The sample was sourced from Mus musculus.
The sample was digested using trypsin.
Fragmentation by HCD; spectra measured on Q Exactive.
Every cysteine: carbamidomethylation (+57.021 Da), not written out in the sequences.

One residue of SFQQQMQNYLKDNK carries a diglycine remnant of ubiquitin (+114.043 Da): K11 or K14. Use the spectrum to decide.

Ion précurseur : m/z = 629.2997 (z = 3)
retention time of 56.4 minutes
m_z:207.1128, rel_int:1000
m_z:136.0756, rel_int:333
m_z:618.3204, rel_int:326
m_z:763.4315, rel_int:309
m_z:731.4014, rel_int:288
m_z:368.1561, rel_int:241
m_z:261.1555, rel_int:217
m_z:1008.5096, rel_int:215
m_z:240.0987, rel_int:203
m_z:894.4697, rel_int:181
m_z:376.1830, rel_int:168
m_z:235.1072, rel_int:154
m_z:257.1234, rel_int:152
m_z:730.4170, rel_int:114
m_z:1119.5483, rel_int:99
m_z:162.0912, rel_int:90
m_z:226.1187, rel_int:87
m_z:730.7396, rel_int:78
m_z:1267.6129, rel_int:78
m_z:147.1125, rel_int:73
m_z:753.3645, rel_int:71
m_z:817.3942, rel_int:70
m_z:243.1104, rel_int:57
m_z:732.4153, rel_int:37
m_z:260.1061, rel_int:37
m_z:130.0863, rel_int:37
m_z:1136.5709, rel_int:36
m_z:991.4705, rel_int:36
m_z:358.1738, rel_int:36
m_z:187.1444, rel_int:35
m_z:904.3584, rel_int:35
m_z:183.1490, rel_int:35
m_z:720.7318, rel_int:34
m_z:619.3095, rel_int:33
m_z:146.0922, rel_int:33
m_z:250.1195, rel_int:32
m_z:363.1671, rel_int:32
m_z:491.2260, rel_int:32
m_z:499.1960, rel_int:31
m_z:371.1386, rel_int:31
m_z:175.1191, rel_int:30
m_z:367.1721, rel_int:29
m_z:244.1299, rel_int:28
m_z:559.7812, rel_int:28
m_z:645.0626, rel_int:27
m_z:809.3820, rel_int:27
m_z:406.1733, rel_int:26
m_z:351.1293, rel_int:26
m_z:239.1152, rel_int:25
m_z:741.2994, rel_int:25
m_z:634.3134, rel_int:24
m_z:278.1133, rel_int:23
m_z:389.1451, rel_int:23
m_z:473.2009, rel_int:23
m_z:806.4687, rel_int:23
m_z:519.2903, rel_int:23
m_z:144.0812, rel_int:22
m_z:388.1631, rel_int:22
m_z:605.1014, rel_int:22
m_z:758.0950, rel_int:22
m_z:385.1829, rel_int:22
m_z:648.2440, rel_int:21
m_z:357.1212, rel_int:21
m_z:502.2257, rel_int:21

Site assignment: K11 (SFQQQMQNYLK[GG]DNK). The ions y1 at 147.1125 and y3 at 376.1830 fit K11 and not K14.

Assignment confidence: 99%
Matched peaks: 130.0863 is y1-NH3, 136.0756 is immonium Y, 147.1125 is y1, 207.1128 is a2, 235.1072 is b2, 243.1104 is internal-QN, 244.1299 is y2-NH3, 250.1195 is internal-NY-CO, 257.1234 is internal-QQ, 260.1061 is internal-QM, 261.1555 is y2, 278.1133 is internal-NY, 358.1738 is y3-H2O, 363.1671 is b3, 376.1830 is y3, 385.1829 is internal-QQQ, 388.1631 is internal-QQM, 406.1733 is internal-QNY, 491.2260 is b4, 519.2903 is internal-YLK[GG], 559.7812 is y8-H2O++, 618.3204 is y4, 634.3134 is y9++, 731.4014 is y5, 753.3645 is y11-H2O++, 817.3942 is y12-H2O++, 894.4697 is y6, 1008.5096 is y7, 1119.5483 is y8-NH3, 1136.5709 is y8, 1267.6129 is y9